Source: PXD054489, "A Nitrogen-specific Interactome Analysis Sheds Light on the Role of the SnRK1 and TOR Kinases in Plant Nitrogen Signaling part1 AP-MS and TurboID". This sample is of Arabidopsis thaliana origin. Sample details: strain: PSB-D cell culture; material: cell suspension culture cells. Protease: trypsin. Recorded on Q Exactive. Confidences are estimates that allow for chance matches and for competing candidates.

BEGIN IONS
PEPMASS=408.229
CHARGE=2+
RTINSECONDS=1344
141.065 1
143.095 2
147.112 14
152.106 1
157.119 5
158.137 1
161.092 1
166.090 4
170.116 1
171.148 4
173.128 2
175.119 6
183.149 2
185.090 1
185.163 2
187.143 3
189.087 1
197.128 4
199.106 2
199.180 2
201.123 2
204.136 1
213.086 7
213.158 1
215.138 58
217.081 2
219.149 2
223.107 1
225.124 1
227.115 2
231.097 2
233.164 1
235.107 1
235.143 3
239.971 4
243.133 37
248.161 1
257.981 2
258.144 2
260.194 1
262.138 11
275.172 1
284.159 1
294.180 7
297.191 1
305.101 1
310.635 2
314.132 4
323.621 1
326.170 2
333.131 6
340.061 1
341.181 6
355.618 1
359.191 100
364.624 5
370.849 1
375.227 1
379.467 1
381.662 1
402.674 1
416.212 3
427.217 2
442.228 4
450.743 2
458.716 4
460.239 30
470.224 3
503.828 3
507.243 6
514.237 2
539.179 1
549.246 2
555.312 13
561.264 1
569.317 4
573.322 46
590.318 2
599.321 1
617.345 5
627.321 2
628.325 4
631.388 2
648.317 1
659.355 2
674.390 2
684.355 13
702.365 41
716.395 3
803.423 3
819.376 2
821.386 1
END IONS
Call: LEITPDK
Probability: 0.99
Alternatives: none found
Modifications: none
Molecular formula: C36H62N8O13
Calculated monoisotopic mass: 814.4436 Da
Share of listed intensity explained: 69%
Bonds covered: 6 of 6
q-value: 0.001
Order not shown by the fragments: none
Assignments: y1 at 147.112 | int(PD-CO) at 185.090 | int(TP) at 199.106 | int(PD) at 213.086 | a2 at 215.138 | b2-H2O at 225.124 | b2 at 243.133 | y2 at 262.138 | int(TPD) at 314.132 | y3-H2O at 341.181 | y3 at 359.191 | int(ITPD) at 427.217 | y4-H2O at 442.228 | y4 at 460.239 | y5-H2O at 555.312 | y5 at 573.322 | y6-H2O at 684.355 | y6 at 702.365